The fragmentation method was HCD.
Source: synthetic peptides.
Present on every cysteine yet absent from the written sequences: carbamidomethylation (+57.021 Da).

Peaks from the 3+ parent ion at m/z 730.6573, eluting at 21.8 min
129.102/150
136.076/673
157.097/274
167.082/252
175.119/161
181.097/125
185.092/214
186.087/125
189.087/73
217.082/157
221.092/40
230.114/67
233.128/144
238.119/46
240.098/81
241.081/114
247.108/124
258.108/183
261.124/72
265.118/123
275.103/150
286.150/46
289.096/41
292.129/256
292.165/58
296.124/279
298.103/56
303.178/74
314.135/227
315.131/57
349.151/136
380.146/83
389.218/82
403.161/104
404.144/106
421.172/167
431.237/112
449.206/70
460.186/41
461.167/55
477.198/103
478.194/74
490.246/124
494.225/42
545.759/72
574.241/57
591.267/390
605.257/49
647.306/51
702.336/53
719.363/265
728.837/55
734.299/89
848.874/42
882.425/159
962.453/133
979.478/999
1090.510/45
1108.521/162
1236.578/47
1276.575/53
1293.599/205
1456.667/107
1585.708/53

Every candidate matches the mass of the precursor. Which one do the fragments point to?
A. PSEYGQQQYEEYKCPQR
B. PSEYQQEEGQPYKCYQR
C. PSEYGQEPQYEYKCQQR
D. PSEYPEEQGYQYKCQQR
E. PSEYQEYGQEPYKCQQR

PSEYQEYGQEPYKCQQR, listed as E. Match counts for b and y ions: 5 for A, 7 for B, 9 for C, 10 for D and 20 for E.

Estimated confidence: very strong
Explained peaks: [(136.076, "imm(Y)"), (157.097, "a2"), (167.082, "b2-H2O"), (175.119, "y1"), (185.092, "b2"), (186.087, "GQ internal"), (189.087, "SE-CO internal"), (217.082, "SE internal"), (221.092, "YG internal"), (230.114, "QE-CO internal"), (233.128, "PY-CO internal"), (240.098, "QE-H2O internal"), (258.108, "QE internal"), (261.124, "PY internal"), (286.150, "y2-NH3"), (289.096, "CQ internal"), (292.129, "YQ internal"), (292.165, "YK internal"), (296.124, "b3-H2O"), (303.178, "y2"), (314.135, "b3"), (315.131, "GQE internal"), (349.151, "YGQ internal"), (380.146, "SEY internal"), (389.218, "PYK internal"), (403.161, "EYQ-H2O internal"), (421.172, "EYQ internal"), (431.237, "y3"), (449.206, "a4"), (477.198, "b4"), (478.194, "QEYG internal"), (490.246, "y7 2+"), (545.759, "y8-H2O 2+"), (574.241, "y4-NH3"), (591.267, "y4"), (605.257, "b5"), (647.306, "y10 2+"), (702.336, "y5-NH3"), (719.363, "y5"), (728.837, "y11 2+"), (734.299, "b6"), (848.874, "y13-NH3 2+"), (882.425, "y6"), (962.453, "y7-NH3"), (979.478, "y7"), (1090.510, "y8-H2O"), (1108.521, "y8"), (1236.578, "y9"), (1276.575, "y10-NH3"), (1293.599, "y10"), (1456.667, "y11"), (1585.708, "y12")]